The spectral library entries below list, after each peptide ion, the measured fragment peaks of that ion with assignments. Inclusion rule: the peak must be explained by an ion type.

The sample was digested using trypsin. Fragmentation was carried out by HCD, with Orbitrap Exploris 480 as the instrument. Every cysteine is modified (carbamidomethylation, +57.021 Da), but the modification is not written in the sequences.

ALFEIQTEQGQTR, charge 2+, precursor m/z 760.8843
120.08 76 imm(F)
157.13 37 a(2)
175.12 20 y(1)
185.13 41 b(2)
249.12 13 internal FE-CO
276.17 10 y(2)
277.12 59 internal FE
297.12 12 internal EQG-H2O
315.13 15 internal EQG
332.20 28 b(3)
390.20 17 internal LFE
433.24 11 a(4)
461.24 53 b(4)
589.30 29 y(5)
718.34 29 y(6)
819.39 77 y(7)
929.43 20 y(8)-H2O
930.42 30 y(8)-NH3
947.45 100 y(8)
1060.53 59 b(9)
1189.57 33 y(10)
1336.64 17 y(11)
How sure: 99%

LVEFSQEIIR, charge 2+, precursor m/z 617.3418
120.08 7 imm(F)
175.12 19 y(1)
185.16 98 a(2)
201.12 6 internal VE-CO
213.16 40 b(2)
216.10 3 internal SQ
229.12 7 internal VE
249.12 7 internal EF-CO
271.17 2 y(2)-NH3
277.12 2 internal EF
288.20 7 y(2)
342.20 8 b(3)
345.14 3 internal SQE
401.28 9 y(3)
492.20 3 internal EFSQ
530.33 10 y(4)
641.36 3 y(5)-NH3
658.38 11 y(5)
745.42 43 y(6)
874.47 2 y(7)-H2O
875.46 2 y(7)-NH3
892.48 52 y(7)
1003.51 12 y(8)-H2O
1021.52 100 y(8)
1120.59 12 y(9)
How sure: 99%

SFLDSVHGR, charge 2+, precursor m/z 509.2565
110.07 9 imm(H)
120.08 35 imm(F)
175.12 11 y(1)
201.12 8 internal LD-CO
207.11 100 a(2)
229.12 6 internal LD
232.14 11 y(2)
235.11 33 b(2)
278.15 4 y(5)++
335.66 4 y(6)++
352.17 5 y(3)-NH3
369.20 17 y(3)
392.21 8 y(7)++
468.27 8 y(4)
555.30 39 y(5)
653.30 5 y(6)-NH3
670.32 64 y(6)
783.41 51 y(7)
How sure: 99%

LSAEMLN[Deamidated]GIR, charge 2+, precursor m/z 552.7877
131.08 14 internal SA-CO
159.08 17 internal SA
173.09 13 internal AE-CO
173.13 62 a(2)
175.12 33 y(1)
183.11 42 b(2)-H2O
201.09 23 internal AE
201.12 43 b(2)
254.15 30 b(3)-H2O
288.12 16 internal SAE
345.22 100 y(3)
401.20 8 b(4)
419.16 5 internal SAEM
443.22 6 y(4)-NH3
460.25 32 y(4)
573.33 57 y(5)
704.37 83 y(6)
815.40 12 y(7)-H2O
833.41 54 y(7)
904.45 96 y(8)
973.47 11 y(9)-H2O
991.48 94 y(9)
How sure: 99%